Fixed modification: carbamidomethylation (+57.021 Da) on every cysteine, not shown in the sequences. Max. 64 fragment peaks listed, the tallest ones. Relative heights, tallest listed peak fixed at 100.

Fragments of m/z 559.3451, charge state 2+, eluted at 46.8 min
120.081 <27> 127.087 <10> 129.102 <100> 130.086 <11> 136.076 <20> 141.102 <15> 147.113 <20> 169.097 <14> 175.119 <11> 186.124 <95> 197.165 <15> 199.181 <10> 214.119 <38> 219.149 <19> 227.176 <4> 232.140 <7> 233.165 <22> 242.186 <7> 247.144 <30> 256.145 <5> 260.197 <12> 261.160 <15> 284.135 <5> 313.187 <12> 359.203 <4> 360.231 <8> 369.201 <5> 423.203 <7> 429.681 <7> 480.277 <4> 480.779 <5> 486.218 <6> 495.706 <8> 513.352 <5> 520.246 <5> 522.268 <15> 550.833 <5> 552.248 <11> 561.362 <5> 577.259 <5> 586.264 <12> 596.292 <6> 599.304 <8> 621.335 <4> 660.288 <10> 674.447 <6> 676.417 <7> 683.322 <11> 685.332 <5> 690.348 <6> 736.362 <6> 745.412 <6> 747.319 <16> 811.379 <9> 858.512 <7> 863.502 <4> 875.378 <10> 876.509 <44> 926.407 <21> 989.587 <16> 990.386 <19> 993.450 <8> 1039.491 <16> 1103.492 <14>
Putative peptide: KISDISTILK (prob. 90%)
Modifications: none
Formula: C50H92N12O16
Monoisotopic mass: 1116.6754 Da
What each peak is:
129.102 → y1-H2O
876.509 → y8
147.113 → y1
989.587 → y9
260.197 → y2
130.086 → y1-NH3
242.186 → b2
745.412 → b7
674.447 → y6
550.833 → precursor-NH3 2+
561.362 → y5
Probably co-isolated: NVVFIIDQSGSM[+15.9949]HGR, charge 3, m/z 559.28; its peaks: y1 175.119, b2 214.119, y2 232.140, b3 313.187, y3 369.201, y6 660.288, y7 747.319, y8 875.378, y10 1103.492

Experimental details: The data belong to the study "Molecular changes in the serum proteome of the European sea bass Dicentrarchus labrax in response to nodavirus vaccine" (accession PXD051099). The sample originates from Dicentrarchus labrax. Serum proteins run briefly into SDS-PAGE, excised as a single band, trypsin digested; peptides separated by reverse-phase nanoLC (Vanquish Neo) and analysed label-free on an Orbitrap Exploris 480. Sample details: material: blood serum. The digestion used trypsin. What were the spectra measured on? Orbitrap Exploris 480.